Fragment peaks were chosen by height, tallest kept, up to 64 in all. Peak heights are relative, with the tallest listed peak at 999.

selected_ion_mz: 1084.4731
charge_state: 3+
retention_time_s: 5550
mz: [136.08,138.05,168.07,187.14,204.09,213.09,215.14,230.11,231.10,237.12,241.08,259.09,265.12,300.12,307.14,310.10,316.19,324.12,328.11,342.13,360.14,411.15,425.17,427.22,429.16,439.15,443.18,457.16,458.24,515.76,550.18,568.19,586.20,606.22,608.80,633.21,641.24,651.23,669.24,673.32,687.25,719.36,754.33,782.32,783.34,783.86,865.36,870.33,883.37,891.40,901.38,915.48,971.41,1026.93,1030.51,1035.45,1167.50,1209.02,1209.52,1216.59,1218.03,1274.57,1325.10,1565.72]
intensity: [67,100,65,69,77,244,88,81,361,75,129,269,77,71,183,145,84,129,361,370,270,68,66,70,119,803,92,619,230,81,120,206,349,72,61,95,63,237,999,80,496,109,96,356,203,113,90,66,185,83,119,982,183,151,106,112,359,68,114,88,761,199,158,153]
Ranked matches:
1) QDTEETITYTQC[Carbamidomethyl]TDGYEWDPVRQQC[Carbamidomethyl]K [confident]
PTMs: carbamidomethylation on C12 and carbamidomethylation on C25; Chemical formula: C136H203N37O52S2; Calculated monoisotopic mass: 3250.3819 Da; Mass error: +4.8 ppm; Matched intensity: 64%; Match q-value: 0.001; Protein: EGF-containing fibulin-like extracellular matrix protein 1 (EFEMP1, Q12805); Protein positions: 18-43
Assigned peaks: {"y7": 915.48, "y19++": 1218.03, "b4-NH3": 457.16, "b6-NH3": 687.25, "internal TEE-H2O": 342.13, "internal TE": 231.10, "b3-NH3": 328.11, "y18++": 1167.50, "b5-NH3": 586.20, "internal TEE": 360.14, "internal EE": 259.09, "internal DP": 213.09, "y7++": 458.24, "y20++": 1274.57, "y15++": 971.41, "y2": 307.14, "y21++": 1325.10, "y12": 1565.72, "y16-NH3++": 1026.93, "internal EE-H2O": 241.08, "b8-NH3": 901.38, "y19-NH3++": 1209.52, "y16++": 1035.45, "y5": 719.36, "y8": 1030.51, "y9": 1216.59, "internal TI": 215.14, "internal TIT": 316.19, "y14++": 891.40, "internal TQ": 230.11, "y8++": 515.76, "y10++": 673.32, "internal TY": 265.12, "internal TY-CO": 237.12, "internal TI-CO": 187.14, "y19-H2O++": 1209.02, "immonium Y": 136.08, "y9++": 608.80}

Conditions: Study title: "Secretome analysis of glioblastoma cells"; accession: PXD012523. Sample origin: Homo sapiens. Protein digestion was performed with trypsin. Recorded with HCD fragmentation (instrument: Q Exactive).